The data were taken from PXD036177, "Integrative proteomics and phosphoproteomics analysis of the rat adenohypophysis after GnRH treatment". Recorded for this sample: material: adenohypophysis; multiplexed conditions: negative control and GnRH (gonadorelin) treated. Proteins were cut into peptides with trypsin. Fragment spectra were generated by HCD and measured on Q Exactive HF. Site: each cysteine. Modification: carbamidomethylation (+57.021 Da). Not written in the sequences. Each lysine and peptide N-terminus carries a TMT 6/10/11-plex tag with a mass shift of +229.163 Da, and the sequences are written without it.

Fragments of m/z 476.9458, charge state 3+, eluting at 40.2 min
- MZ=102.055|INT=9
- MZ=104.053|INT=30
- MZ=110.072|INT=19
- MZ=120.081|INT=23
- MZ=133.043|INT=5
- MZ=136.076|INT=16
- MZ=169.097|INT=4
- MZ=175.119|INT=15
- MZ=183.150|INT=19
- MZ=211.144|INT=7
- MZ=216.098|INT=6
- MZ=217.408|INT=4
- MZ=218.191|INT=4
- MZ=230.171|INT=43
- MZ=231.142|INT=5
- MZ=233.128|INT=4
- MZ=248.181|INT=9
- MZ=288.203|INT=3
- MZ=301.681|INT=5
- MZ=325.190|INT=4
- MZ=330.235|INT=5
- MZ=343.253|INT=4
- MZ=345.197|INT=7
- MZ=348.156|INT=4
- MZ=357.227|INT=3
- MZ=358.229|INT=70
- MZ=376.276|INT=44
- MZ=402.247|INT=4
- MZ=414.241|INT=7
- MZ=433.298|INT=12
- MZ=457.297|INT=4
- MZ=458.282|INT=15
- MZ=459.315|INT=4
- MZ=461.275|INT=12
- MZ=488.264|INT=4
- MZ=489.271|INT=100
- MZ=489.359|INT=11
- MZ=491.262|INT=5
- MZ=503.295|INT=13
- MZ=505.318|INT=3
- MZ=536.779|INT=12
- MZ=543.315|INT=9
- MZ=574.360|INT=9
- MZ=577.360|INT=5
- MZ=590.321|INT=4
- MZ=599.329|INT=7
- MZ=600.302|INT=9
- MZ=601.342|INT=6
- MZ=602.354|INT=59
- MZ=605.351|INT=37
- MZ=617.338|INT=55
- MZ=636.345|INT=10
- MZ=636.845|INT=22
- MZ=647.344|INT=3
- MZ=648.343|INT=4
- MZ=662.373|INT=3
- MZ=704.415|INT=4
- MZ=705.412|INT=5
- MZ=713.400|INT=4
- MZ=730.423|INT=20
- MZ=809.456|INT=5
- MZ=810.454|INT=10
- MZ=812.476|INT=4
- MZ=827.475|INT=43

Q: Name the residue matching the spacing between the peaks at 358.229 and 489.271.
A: The gap equals 131.042 and corresponds to methionine (M), which has a residue mass of 131.040.

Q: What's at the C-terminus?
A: It is arginine (R).

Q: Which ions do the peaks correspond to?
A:
y1 175.119
y2 288.203
y3 402.247
y4 503.295
y5 617.338
y6 730.423
y7 827.475
y7++ 414.241
b1 358.229
b2 489.271
b3 602.354
y5-H2O 599.329
y6-NH3 713.400
y7-NH3 810.454
a1 330.235
a2 461.275
a3 574.360
internal-LP-CO 183.150
internal-LP 211.144
internal-NT 216.098
internal-PLN 325.190
Imm-M 104.053
cleaved tag 230.171

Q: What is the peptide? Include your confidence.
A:
* QMLPLNTNIR (confidence 0.99)

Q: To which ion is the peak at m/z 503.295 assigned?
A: Assignment for m/z 503.295: y4, i.e. the last 4 residues (TNIR), charge 1+.